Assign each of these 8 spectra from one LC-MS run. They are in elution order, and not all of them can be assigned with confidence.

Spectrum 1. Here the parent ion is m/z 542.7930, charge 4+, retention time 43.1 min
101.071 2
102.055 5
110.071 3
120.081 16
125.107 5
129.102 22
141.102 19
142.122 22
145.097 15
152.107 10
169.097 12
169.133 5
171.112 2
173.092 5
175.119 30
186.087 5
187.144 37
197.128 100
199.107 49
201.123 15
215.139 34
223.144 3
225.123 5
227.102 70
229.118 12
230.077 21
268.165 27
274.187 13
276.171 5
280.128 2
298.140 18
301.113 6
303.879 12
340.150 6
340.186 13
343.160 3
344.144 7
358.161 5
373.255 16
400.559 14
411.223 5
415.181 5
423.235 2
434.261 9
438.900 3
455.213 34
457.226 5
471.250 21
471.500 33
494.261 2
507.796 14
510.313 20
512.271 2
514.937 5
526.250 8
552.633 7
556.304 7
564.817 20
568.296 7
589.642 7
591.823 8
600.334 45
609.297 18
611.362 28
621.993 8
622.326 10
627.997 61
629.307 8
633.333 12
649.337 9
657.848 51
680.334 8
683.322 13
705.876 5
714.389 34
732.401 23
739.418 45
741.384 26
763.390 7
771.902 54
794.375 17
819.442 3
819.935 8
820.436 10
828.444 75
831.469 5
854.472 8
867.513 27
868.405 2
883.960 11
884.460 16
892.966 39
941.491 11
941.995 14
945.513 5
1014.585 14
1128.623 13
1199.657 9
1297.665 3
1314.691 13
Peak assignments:
- y1, 175.119
- y2, 274.187
- y3, 373.255
- y4, 510.313
- y5, 611.362
- y6, 739.418
- y7, 867.513
- y7^2, 434.261
- y8, 1014.585
- y8^2, 507.796
- y9, 1128.623
- y9^2, 564.817
- y10, 1199.657
- y10^2, 600.334
- y10^3, 400.559
- y11, 1314.691
- y11^2, 657.848
- y11^3, 438.900
- y12^2, 714.389
- y13^2, 771.902
- y13^3, 514.937
- y14^2, 828.444
- y14^3, 552.633
- y15^2, 892.966
- y16^2, 941.491
- y16^3, 627.997
- y16^4, 471.250
- b2, 215.139
- b5, 512.271
- y9-NH3^2, 556.304
- y10-NH3^2, 591.823
- y11-NH3, 1297.665
- y11-NH3^2, 649.337
- y13-NH3^2, 763.390
- y14-H2O^2, 819.442
- y14-NH3^2, 819.935
- y15-H2O^2, 883.960
- y15-NH3^2, 884.460
- b2-H2O, 197.128
- b3-H2O, 268.165
- b5-H2O, 494.261
- a2, 187.144
- AP-CO internal, 141.102
- TA-CO internal, 145.097
- AP internal, 169.097
- TA internal, 173.092
- AN internal, 186.087
- PE-CO internal, 199.107
- LD-CO internal, 201.123
- PE internal, 227.102
- LD internal, 229.118
- FK internal, 276.171
- APE-H2O internal, 280.128
- APE internal, 298.140
- DAN internal, 301.113
- ELD-H2O internal, 340.150
- PEL internal, 340.186
- DID internal, 344.144
- ELD internal, 358.161
- APEL internal, 411.223
- DIDA internal, 415.181
- PELD internal, 455.213
- LDID internal, 457.226
- PELDI internal, 568.296
- PELDID internal, 683.322
- imm. Q, 101.071
- imm. E, 102.055
- imm. H, 110.071
- imm. F, 120.081
- y16^4 13C, 471.500
- y14-NH3^2 13C, 820.436
- y16^2 13C, 941.995
Best candidate: LTAPELDIDANFKQTHVVR selected as M+1 (very high, 99%)
Calculated monoisotopic mass: 2166.1433 Da
Share of listed intensity explained: 83%
Observed mass: 2167.143 Da (M+1 peak)
Order taken from the database: L1-T2

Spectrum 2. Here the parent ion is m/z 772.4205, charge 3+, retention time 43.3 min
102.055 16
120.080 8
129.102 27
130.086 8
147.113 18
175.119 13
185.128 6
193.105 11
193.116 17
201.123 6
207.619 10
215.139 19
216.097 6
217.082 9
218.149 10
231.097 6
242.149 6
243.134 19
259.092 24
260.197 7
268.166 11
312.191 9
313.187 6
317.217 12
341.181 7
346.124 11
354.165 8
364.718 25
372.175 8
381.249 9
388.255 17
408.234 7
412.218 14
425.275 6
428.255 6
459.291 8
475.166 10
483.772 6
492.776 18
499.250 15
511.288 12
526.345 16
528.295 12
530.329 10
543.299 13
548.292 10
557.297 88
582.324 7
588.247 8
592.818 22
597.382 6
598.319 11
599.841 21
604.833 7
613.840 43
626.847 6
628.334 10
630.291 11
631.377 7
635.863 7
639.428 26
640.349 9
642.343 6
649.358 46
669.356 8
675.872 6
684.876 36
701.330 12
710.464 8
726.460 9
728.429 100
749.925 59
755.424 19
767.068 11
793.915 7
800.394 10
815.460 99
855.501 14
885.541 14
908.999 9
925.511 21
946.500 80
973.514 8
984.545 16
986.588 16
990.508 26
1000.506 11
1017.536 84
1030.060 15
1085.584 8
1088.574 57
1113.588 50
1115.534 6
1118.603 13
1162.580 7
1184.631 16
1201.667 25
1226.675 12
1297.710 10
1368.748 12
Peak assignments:
- y1, 147.113
- y2, 218.149
- y3, 317.217
- y4, 388.255
- y5, 459.291
- y6, 530.329
- y7, 631.377
- y8, 728.429
- y8^2, 364.718
- y9, 815.460
- y9^2, 408.234
- y10, 946.500
- y11, 1017.536
- y12, 1088.574
- y13, 1201.667
- b5, 526.345
- b6, 639.428
- b7, 726.460
- b8, 855.501
- b8^2, 428.255
- b9, 984.545
- b9^2, 492.776
- b10, 1113.588
- b10^2, 557.297
- b11, 1226.675
- b11^2, 613.840
- b12, 1297.710
- b12^2, 649.358
- b13, 1368.748
- b13^2, 684.876
- b15^2, 793.915
- y1-H2O, 129.102
- y1-NH3, 130.086
- y2-NH3, 201.123
- y11-NH3, 1000.506
- y13-NH3, 1184.631
- y13-NH3^2, 592.818
- b9-H2O^2, 483.772
- b10-H2O^2, 548.292
- b11-H2O^2, 604.833
- b12-H2O^2, 640.349
- b13-H2O^2, 675.872
- b20-H2O^2, 990.508
- AI internal, 185.128
- EL-CO internal, 215.139
- SE internal, 217.082
- EE-CO internal, 231.097
- GAI internal, 242.149
- EL internal, 243.134
- EE internal, 259.092
- AAAV internal, 313.187
- PTAA internal, 341.181
- SEE internal, 346.124
- EEL-H2O internal, 354.165
- EEL internal, 372.175
- PTAAA internal, 412.218
- SEEE internal, 475.166
- PTAAAV internal, 511.288
- imm. E, 102.055
Best candidate: RKGAILSEEELAAMSPTAAAVAK selected as M+1 (very high, 99%)
Calculated monoisotopic mass: 2313.2362 Da
Share of listed intensity explained: 73%
Observed mass: 2314.240 Da (M+1 peak)
Order taken from the database: R1-I5

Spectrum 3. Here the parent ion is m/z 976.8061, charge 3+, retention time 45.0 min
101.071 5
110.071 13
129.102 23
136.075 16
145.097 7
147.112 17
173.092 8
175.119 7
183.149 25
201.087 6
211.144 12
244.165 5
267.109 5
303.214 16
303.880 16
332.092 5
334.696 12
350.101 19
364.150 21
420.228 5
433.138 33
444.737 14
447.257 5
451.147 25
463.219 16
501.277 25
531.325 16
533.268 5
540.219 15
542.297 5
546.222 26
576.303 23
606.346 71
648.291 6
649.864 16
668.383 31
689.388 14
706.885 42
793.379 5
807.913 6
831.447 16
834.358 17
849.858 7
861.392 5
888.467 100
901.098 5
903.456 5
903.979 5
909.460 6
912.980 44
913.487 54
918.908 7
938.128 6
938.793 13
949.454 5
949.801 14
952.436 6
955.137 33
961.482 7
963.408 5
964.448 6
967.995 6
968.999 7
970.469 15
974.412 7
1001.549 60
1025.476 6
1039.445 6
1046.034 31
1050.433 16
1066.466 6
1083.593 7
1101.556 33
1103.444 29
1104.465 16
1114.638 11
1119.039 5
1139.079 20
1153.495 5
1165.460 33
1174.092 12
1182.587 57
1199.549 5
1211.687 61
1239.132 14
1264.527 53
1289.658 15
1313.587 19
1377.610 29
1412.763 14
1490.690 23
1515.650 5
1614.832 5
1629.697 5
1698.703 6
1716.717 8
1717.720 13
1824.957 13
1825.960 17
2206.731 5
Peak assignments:
- y1, 147.112
- y2, 303.214
- y4, 531.325
- y5, 668.383
- y5^2, 334.696
- y6, 831.447
- y7, 888.467
- y7^2, 444.737
- y8, 1001.549
- y8^2, 501.277
- y9, 1114.638
- y10, 1211.687
- y10^2, 606.346
- y11^2, 649.864
- y13, 1412.763
- y13^2, 706.885
- y15, 1614.832
- y15^2, 807.913
- y17, 1824.957
- y17^2, 912.980
- y19^2, 1046.034
- y20^2, 1139.079
- y21^2, 1182.587
- y22^2, 1239.132
- y23^2, 1289.658
- y25^3, 938.128
- b3, 350.101
- b4, 451.147
- b8, 974.412
- b9, 1103.444
- b11, 1313.587
- b13, 1515.650
- b15, 1629.697
- b16, 1716.717
- y1-H2O, 129.102
- y17-H2O^2, 903.979
- y18-NH3^2, 968.999
- b3-H2O, 332.092
- b4-H2O, 433.138
- b5-H2O, 546.222
- b9-CH4SO, 1039.445
- b11-H2O^2, 648.291
- b16-H2O, 1698.703
- b16-H2O^2, 849.858
- p-CH4SO^3, 955.137
- p-H2O^3, 970.469
- PL-CO internal, 183.149
- PL internal, 211.144
- HE internal, 267.109
- ILGY internal, 447.257
- SWHE internal, 540.219
- imm. H, 110.071
- imm. Y, 136.075
- y17^2 13C, 913.487
- b16 13C, 1717.720
- y17 13C, 1825.960
Best candidate: DSM[+15.9949]TISWHEPLSDGGSPILGYHVERK selected as M+1 (very high, 99%)
Calculated monoisotopic mass: 2926.3920 Da
Share of listed intensity explained: 70%
Observed mass: 2927.396 Da (M+1 peak)
Order taken from the database: S2-M3, P10-L11, S12-D13, V23-E24

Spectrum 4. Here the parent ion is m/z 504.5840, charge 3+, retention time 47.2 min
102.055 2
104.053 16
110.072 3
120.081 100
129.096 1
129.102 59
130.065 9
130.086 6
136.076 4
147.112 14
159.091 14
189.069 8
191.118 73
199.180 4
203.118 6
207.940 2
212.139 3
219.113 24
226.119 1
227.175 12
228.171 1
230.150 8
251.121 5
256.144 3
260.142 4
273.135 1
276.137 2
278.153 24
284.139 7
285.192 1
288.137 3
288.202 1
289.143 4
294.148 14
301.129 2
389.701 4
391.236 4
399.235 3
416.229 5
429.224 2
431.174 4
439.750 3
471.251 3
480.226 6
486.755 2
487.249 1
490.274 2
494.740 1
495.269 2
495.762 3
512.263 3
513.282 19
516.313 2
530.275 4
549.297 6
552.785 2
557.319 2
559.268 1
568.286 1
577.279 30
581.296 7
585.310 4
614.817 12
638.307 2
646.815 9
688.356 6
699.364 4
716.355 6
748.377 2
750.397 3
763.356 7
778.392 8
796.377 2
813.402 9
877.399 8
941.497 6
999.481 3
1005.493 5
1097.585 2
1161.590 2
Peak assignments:
- y1, 147.112
- y2, 278.153
- y3, 480.226
- y4, 577.279
- y4^2, 289.143
- y5, 763.356
- y6, 877.399
- y7, 1005.493
- y8^2, 552.785
- y9, 1161.590
- y9^2, 581.296
- y10^2, 646.815
- b2, 219.113
- b7, 748.377
- y1-H2O, 129.102
- y1-NH3, 130.086
- y2-H2O, 260.142
- y4-H2O, 559.268
- y7-NH3^2, 494.740
- y10-NH3^2, 638.307
- a2, 191.118
- MG internal, 189.069
- VK internal, 228.171
- WP-CO internal, 256.144
- NW-CO internal, 273.135
- WP internal, 284.139
- GVK internal, 285.192
- MGV internal, 288.137
- NW internal, 301.129
- GVKN internal, 399.235
- MGVK internal, 416.229
- KNW internal, 429.224
- PW[+15.9949]M internal, 431.174
- imm. M, 104.053
- imm. F, 120.081
- imm. W, 159.091
Best candidate: AFMGVKNWPW[+15.9949]MK selected as M+1 (low, 50%); else AFMGVKNWPWM[+15.9949]K selected as M+1 (low, 50%)
Observed mass: 1510.730 Da (M+1 peak)

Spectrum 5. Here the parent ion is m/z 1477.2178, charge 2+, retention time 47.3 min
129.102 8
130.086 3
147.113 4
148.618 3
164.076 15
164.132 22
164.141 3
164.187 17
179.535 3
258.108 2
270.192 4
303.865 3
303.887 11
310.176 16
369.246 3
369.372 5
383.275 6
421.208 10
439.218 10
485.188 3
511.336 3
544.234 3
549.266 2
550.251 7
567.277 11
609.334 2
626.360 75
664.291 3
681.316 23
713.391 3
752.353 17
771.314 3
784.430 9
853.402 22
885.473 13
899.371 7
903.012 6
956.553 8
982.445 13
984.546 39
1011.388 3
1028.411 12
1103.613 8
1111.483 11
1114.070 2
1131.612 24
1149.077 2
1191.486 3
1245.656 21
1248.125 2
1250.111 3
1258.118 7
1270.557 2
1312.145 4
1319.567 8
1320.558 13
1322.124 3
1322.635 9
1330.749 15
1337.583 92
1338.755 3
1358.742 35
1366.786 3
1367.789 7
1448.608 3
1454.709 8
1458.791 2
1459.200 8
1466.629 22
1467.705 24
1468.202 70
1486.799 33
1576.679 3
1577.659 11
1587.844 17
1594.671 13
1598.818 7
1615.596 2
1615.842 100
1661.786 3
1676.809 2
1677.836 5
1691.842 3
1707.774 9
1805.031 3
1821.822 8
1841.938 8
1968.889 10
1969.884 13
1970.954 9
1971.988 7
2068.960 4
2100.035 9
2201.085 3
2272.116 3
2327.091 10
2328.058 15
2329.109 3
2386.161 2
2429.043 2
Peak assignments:
- y1, 147.113
- y2, 310.176
- y3, 439.218
- y4, 567.277
- y5, 681.316
- y6, 752.353
- y7, 853.402
- y8, 982.445
- y9, 1111.483
- y11, 1337.583
- y12, 1466.629
- y13, 1594.671
- y14, 1707.774
- y15, 1821.822
- y16, 1968.889
- y20, 2327.091
- b2, 270.192
- b3, 383.275
- b5, 511.336
- b6, 626.360
- b7, 713.391
- b8, 784.430
- b9, 885.473
- b10, 984.546
- b11, 1131.612
- b12, 1245.656
- b13, 1358.742
- b14, 1486.799
- b15, 1615.842
- b17, 1841.938
- b18, 1970.954
- b19, 2100.035
- b20, 2201.085
- b21, 2272.116
- b22, 2386.161
- b24^2, 1322.124
- y1-H2O, 129.102
- y1-NH3, 130.086
- y3-H2O, 421.208
- y4-H2O, 549.266
- y4-NH3, 550.251
- y5-NH3, 664.291
- y11-H2O, 1319.567
- y11-NH3, 1320.558
- y12-H2O, 1448.608
- y13-H2O, 1576.679
- y13-NH3, 1577.659
- b6-NH3, 609.334
- b15-NH3, 1598.818
- a10, 956.553
- a11, 1103.613
- a13, 1330.749
- a15, 1587.844
- p-H2O^2, 1467.705
- p-NH3^2, 1468.202
- QE internal, 258.108
- EPEE internal, 485.188
- b24^2 13C, 1322.635
- y16 13C, 1969.884
Best candidate: RLLGADSATVFNIQEPEEETANQEYK selected as M+1 (very high, 99%)
Calculated monoisotopic mass: 2951.4149 Da
Share of listed intensity explained: 81%
Observed mass: 2952.421 Da (M+1 peak)
Order taken from the database: R1-L2, G4-A5, P16-E17

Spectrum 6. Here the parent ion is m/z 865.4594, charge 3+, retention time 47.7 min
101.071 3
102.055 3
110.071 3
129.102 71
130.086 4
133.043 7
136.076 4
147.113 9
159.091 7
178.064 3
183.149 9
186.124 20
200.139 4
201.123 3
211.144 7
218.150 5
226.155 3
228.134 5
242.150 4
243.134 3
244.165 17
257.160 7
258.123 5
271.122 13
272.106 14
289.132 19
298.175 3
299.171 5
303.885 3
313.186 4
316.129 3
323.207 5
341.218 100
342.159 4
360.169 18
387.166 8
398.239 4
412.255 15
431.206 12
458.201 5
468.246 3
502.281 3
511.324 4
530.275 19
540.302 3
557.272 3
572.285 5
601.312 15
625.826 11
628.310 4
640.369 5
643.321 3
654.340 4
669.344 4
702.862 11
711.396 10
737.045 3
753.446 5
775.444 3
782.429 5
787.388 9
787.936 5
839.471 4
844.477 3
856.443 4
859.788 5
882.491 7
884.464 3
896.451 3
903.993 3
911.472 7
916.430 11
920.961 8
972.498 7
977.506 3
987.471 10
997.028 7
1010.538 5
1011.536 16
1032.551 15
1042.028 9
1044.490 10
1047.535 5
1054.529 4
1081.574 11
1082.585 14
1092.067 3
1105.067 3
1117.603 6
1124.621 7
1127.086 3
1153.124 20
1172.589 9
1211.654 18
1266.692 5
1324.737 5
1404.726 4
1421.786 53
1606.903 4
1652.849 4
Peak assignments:
- y1, 147.113
- y2, 244.165
- y3, 341.218
- y4, 412.255
- y5, 511.324
- y6, 640.369
- y7, 753.446
- y8, 882.491
- y9, 1011.536
- y10, 1124.621
- y11, 1211.654
- y12, 1324.737
- y13, 1421.786
- y13^2, 711.396
- y14^2, 775.444
- y15, 1606.903
- y16^2, 839.471
- y17^2, 903.993
- y18^2, 997.028
- y19^2, 1032.551
- y21^2, 1117.603
- y22^2, 1153.124
- b2, 289.132
- b3, 360.169
- b4, 431.206
- b5, 530.275
- b6, 601.312
- b7, 787.388
- b8, 916.430
- b9, 987.471
- b10, 1044.490
- b11, 1172.589
- b16^2, 856.443
- b17^2, 920.961
- b18^2, 977.506
- b19^2, 1042.028
- b21^2, 1127.086
- y1-H2O, 129.102
- y1-NH3, 130.086
- y2-H2O, 226.155
- y3-H2O, 323.207
- b2-H2O, 271.122
- b2-NH3, 272.106
- b3-H2O, 342.159
- a1, 133.043
- a5, 502.281
- PL-CO internal, 183.149
- GK internal, 186.124
- KA internal, 200.139
- LS internal, 201.123
- PL internal, 211.144
- AAV internal, 242.150
- IE internal, 243.134
- AGK internal, 257.160
- AW internal, 258.123
- PLS internal, 298.175
- AAVA internal, 313.186
- WE internal, 316.129
- AWE internal, 387.166
- AWEA internal, 458.201
- PLSIE internal, 540.302
- PLSIEE internal, 669.344
- imm. E, 102.055
- imm. W, 159.091
Best candidate: C[+57.0215]KAAVAWEAGKPLSIEEIEVAPPK selected as M+1 (very high, 99%)
Calculated monoisotopic mass: 2592.3622 Da
Share of listed intensity explained: 80%
Observed mass: 2593.356 Da (M+1 peak)
Order taken from the database: C1-K2

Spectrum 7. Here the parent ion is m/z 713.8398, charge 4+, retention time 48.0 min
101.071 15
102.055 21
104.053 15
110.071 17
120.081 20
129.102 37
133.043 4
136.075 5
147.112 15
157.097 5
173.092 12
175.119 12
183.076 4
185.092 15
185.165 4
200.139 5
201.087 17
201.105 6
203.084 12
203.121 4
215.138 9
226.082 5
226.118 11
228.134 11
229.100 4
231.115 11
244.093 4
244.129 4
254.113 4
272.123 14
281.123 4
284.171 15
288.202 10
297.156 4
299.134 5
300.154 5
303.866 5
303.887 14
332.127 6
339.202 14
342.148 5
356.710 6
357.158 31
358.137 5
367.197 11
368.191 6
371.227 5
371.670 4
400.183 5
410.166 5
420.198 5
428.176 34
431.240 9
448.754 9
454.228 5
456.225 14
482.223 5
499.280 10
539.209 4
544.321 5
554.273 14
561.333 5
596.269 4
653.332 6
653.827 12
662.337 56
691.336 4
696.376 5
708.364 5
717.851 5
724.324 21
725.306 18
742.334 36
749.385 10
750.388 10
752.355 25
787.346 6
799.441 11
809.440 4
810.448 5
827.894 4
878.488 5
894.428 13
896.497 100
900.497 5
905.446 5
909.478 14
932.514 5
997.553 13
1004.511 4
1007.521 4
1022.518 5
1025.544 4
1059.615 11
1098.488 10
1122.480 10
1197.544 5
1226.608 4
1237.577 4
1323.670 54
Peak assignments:
- y1, 147.112
- y2, 284.171
- y3, 431.240
- y4, 544.321
- y6^2, 356.710
- y7, 799.441
- y8, 896.497
- y8^2, 448.754
- y9, 1025.544
- y11, 1226.608
- y12, 1323.670
- y12^2, 662.337
- y15^2, 827.894
- b2, 201.087
- b3, 272.123
- b7, 742.334
- b10, 1098.488
- b11, 1197.544
- y1-H2O, 129.102
- y8-H2O, 878.488
- y9-H2O, 1007.521
- y12-H2O^2, 653.332
- y12-NH3^2, 653.827
- y13-H2O^2, 717.851
- b2-H2O, 183.076
- b3-H2O, 254.113
- b4-H2O, 367.197
- b5-H2O, 482.223
- b6-H2O, 596.269
- b7-H2O, 724.324
- b7-NH3, 725.306
- a1, 102.055
- a2, 173.092
- a3, 244.129
- PS-CO internal, 157.097
- PS internal, 185.092
- QV-CO internal, 200.139
- PM-CO internal, 201.105
- MA internal, 203.084
- VM-CO internal, 203.121
- NE-H2O internal, 226.082
- QP internal, 226.118
- QV internal, 228.134
- PM internal, 229.100
- VM internal, 231.115
- NE internal, 244.093
- PSN-H2O internal, 281.123
- PSN internal, 299.134
- ALN[+0.9840] internal, 300.154
- MAE internal, 332.127
- QPM internal, 357.158
- N[+0.9840]NQ internal, 358.137
- EPSN internal, 428.176
- PMQV internal, 456.225
- imm. Q, 101.071
- imm. M, 104.053
- imm. H, 110.071
- imm. F, 120.081
Best candidate: EAALN[+0.9840]NQPMQVMAEPSNEPSPALFHK selected as M+1 (moderate, 75%); else EAALNN[+0.9840]QPMQVMAEPSNEPSPALFHK selected as M+1 (very low, 10%)
Observed mass: 2851.330 Da (M+1 peak)

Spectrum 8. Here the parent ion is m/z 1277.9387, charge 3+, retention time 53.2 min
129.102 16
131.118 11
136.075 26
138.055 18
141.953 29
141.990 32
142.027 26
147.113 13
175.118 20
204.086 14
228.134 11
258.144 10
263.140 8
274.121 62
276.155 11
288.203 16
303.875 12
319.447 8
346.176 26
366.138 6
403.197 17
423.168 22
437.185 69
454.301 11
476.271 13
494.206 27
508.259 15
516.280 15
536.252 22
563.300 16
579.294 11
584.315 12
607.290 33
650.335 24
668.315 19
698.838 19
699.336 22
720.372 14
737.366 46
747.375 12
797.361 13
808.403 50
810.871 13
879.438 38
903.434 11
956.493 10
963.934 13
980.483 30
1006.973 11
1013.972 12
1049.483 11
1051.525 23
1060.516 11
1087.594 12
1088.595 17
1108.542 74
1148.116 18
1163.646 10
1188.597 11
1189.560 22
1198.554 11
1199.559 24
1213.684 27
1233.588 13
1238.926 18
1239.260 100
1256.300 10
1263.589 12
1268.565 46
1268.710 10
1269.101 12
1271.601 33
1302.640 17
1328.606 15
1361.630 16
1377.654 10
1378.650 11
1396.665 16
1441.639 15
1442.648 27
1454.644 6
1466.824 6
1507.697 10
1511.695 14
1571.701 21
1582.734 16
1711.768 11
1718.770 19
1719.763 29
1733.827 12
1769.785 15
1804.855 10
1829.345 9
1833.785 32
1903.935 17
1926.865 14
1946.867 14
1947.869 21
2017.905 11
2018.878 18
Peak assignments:
- y1, 175.118
- y5, 668.315
- y6, 797.361
- y9, 1108.542
- y10, 1268.565
- y11, 1396.665
- y11^2, 698.838
- y12, 1511.695
- y13, 1582.734
- y14, 1711.768
- y16, 1926.865
- y16^2, 963.934
- y34^3, 1238.926
- b5, 584.315
- b6, 747.375
- b11, 1060.516
- b12, 1189.560
- b13, 1302.640
- b16^2, 810.871
- b17, 1733.827
- b18, 1804.855
- b19, 1903.935
- b26^2, 1361.630
- y11-H2O, 1378.650
- b32-NH3^2, 1718.770
- p-NH3^3, 1271.601
- AVS internal, 258.144
- QYAM internal, 494.206
- imm. Y, 136.075
- y11^2 13C, 699.336
- y34^3 13C, 1239.260
Best candidate: DNRVVYGGGAAEISC[+57.0215]ALAVSQEADKC[+57.0215]PTLEQYAMR selected as M+2 (very high, 99%)
Calculated monoisotopic mass: 3828.7869 Da
Share of listed intensity explained: 35%
Observed mass: 3830.794 Da (M+2 peak)
Order taken from the database: N2-V5, G7-A11, S14-A16, S20-Q21, P27-L29, Q31-M34

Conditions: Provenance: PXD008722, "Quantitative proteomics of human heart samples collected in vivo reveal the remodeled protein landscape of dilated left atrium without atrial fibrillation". Taxonomy: Homo sapiens. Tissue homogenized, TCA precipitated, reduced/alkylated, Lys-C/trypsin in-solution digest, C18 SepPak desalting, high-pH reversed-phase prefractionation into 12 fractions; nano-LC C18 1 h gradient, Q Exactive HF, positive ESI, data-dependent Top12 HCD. Conditions of this sample: material: right atrium biopsy; clinical group: mitral valve regurgitation; fraction: 8. The proteins underwent trypsin digestion. Fragmented by HCD.